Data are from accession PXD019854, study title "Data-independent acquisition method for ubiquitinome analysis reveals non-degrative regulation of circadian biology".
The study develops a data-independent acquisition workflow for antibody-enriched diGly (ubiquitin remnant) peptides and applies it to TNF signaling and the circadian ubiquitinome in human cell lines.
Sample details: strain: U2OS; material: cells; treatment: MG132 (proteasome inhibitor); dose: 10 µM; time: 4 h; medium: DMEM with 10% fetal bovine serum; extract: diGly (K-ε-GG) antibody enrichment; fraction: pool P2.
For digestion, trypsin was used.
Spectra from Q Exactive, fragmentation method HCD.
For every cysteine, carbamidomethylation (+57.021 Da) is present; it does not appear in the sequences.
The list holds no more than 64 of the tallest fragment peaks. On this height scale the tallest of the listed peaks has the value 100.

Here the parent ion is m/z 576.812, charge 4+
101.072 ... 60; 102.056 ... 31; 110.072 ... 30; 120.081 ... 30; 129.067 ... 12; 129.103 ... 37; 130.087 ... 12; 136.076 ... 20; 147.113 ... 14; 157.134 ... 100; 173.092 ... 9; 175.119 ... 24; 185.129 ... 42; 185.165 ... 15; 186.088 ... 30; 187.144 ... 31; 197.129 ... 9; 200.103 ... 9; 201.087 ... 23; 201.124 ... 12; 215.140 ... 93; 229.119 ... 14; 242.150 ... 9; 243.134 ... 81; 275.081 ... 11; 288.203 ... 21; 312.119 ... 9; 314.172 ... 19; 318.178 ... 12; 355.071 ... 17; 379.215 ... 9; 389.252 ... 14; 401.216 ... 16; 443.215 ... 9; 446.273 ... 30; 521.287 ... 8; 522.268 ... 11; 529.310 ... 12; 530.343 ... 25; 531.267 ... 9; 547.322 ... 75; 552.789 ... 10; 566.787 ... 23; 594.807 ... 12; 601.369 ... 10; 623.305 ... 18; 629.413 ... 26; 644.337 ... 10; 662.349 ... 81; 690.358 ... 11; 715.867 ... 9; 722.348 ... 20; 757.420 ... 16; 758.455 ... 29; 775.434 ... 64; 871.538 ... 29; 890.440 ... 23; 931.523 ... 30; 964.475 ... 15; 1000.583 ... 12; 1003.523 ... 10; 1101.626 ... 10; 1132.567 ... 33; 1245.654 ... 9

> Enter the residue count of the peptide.
Number of residues: 21.

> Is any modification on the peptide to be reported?
The answer is yes: a diglycine remnant of ubiquitin on K20.

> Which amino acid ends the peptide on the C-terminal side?
Lysine, written K.

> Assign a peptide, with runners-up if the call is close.
LEAELAAHEPAIQGVLDTGK[GG]K
Certainty: very strong

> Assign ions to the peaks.
int(LA-CO): 157.134
a_2: 215.140
y_5: 662.349
b_2: 243.134
y_4: 547.322
y_6: 775.434
immonium Q: 101.072
int(LA): 185.129
y_1-H2O: 129.103
b_11: 1132.567
immonium E: 102.056
y_8: 931.523
y_3: 446.273
int(QG): 186.088
immonium H: 110.072
int(EA): 201.087
b_11++: 566.787
b_3: 314.172
int(TGK[GG]): 401.216
y_6-H2O: 757.420
b_9: 964.475
int(LD): 229.119
y_1: 147.113
y_2: 389.252
int(LD-CO): 201.124
y_1-NH3: 130.087
y_4-H2O: 529.310
b_10-H2O++: 522.268
y_5-H2O: 644.337
int(EA-CO): 173.092
b_12: 1245.654
int(IQ): 242.150
b_14++: 715.867
b_10++: 531.267
y_6-H2O++: 379.215
b_4: 443.215
y_9-H2O++: 521.287

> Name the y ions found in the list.
y1, y2, y3, y4, y5, y6 and y8.

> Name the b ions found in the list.
b2, b3, b4, b9, b10, b11, b12 and b14.